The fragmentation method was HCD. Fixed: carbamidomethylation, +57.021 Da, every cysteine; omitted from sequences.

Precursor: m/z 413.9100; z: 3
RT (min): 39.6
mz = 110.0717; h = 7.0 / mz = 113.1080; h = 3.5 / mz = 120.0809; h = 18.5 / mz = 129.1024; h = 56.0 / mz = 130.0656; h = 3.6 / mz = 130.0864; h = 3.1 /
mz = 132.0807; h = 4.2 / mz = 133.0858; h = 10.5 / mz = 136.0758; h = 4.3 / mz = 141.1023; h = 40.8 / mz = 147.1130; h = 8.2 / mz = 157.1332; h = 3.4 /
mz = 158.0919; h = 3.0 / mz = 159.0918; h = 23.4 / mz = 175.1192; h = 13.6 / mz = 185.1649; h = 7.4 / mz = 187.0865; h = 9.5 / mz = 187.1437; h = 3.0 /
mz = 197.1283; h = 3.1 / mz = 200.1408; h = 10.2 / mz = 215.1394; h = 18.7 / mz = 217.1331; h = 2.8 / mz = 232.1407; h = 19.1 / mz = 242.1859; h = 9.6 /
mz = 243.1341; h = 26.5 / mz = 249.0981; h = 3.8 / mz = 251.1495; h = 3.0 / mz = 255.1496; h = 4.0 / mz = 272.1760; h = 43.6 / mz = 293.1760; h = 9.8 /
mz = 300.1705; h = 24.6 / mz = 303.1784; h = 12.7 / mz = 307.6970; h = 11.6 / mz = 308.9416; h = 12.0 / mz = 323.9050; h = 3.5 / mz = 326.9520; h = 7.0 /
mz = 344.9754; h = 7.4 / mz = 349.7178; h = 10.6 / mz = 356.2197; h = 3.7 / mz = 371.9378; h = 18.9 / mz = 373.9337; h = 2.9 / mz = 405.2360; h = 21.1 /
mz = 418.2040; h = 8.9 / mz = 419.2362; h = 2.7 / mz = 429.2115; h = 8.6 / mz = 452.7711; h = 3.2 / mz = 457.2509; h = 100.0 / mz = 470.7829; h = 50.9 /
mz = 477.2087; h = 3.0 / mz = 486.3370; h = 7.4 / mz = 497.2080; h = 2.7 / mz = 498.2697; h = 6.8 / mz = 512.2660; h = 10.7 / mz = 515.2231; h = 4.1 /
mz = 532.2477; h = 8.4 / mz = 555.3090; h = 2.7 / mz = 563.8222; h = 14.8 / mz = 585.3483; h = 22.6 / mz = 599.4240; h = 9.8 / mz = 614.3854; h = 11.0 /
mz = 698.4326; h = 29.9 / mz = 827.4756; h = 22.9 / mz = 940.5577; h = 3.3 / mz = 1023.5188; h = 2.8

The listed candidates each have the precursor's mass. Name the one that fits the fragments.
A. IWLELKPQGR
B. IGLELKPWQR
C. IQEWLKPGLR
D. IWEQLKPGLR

It is A, IWLELKPQGR. Matches among the b and y ions: 12 for A, 4 for B, 2 for C and 6 for D.

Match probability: 99%
Assigned peaks: 457.25 -> y4+, 470.78 -> y8++, 272.18 -> a2+, 698.43 -> y6+, 243.13 -> int(LE), 300.17 -> b2+, 159.09 -> imm. W, 827.48 -> y7+, 585.35 -> y5+, 405.24 -> y7-H2O++, 232.14 -> y2+, 215.14 -> int(LE-CO), 563.82 -> y9++, 175.12 -> y1+, 349.72 -> y6++, 293.18 -> y5++, 242.19 -> int(LK), 429.21 -> int(WLE), 356.22 -> int(LEL), 940.56 -> y8+, 158.09 -> y1-NH3+, 555.31 -> y9-NH3++